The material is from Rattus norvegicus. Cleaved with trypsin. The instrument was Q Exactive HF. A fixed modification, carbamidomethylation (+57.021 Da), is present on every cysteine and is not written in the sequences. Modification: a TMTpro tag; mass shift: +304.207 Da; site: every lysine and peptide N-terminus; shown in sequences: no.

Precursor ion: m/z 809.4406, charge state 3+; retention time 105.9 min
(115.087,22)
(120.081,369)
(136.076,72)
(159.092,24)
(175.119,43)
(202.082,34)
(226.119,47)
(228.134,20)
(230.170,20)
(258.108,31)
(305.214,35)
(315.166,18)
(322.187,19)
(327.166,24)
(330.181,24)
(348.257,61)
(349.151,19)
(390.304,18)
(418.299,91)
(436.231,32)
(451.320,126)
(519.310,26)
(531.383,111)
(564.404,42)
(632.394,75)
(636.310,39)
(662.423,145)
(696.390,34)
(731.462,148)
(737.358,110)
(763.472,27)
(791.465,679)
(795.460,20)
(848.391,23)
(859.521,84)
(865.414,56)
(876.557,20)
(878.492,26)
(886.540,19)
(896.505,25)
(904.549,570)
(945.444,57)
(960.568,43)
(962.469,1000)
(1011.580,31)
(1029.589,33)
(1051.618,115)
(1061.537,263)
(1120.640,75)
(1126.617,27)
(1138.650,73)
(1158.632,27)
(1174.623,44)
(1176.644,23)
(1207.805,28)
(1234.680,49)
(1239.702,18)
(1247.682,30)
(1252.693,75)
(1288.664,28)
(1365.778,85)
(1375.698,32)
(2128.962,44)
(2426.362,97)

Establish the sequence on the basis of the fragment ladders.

The 3+ precursor at m/z 809.4406 corresponds to a neutral mass of 2425.300 Da.

y ions, from the C-terminus, starting at water plus a proton (19.018):
y1 175.119: +156.101 = R
y2 322.187: +147.068 = F
y3 436.231: +114.044 = N
y5 636.310: +200.079 = a gap consistent with A + E
y6 737.358: +101.048 = T
y7 865.414: +128.056 = Q
y8 962.469: +97.055 = P
y9 1061.537: +99.068 = V
y10 1174.623: +113.086 = L/I
y11 1288.664: +114.041 = N
y12 1375.698: +87.034 = S
From the end of the y ladder to the whole peptide (MH+): 1050.61 = a gap that this step does not resolve

b ladder, read from the N-terminal end, beginning with a proton (1.007):
b1 418.299: +417.292 = L/I with the terminal +304.21
b2 531.383: +113.084 = L/I
b3 662.423: +131.040 = M
b4 791.465: +129.042 = E
b5 904.549: +113.084 = L/I
b6 1051.618: +147.069 = F
b7 1138.650: +87.032 = S
b8 1252.693: +114.043 = N
b9 1365.778: +113.085 = L/I

Reading, N- to C-terminus: LLMELFSNLVPQT(200.079 Da)NFR (unresolved stretches are given as masses). Leu and Ile weigh the same, so both are written L.

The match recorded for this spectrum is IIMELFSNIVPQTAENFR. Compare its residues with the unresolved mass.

200.079 Da is AE, whose residues add up to 200.080.
The whole peptide comes to 2425.300 Da, against 2425.300 measured.

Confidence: 0.99
Interpreted peaks: imm. F 120.081, y1 175.119, internal-SN 202.082, internal-PQ 226.119, internal-NI 228.134, cleaved tag 305.214, internal-SNI 315.166, y2 322.187, internal-PQT 327.166, internal-FSN 349.151, a1 390.304, b1 418.299, y3 436.231, b2 531.383, y5 636.310, b3 662.423, y6 737.358, a4 763.472, b4 791.465, y7-NH3 848.391, y7 865.414, a5 876.557, b5-H2O 886.540, b5 904.549, y8-NH3 945.444, y8 962.469, b6 1051.618, y9 1061.537, b7-H2O 1120.640, b7 1138.650, y10 1174.623, b8-H2O 1234.680, b8 1252.693, y11 1288.664, b9 1365.778, y12 1375.698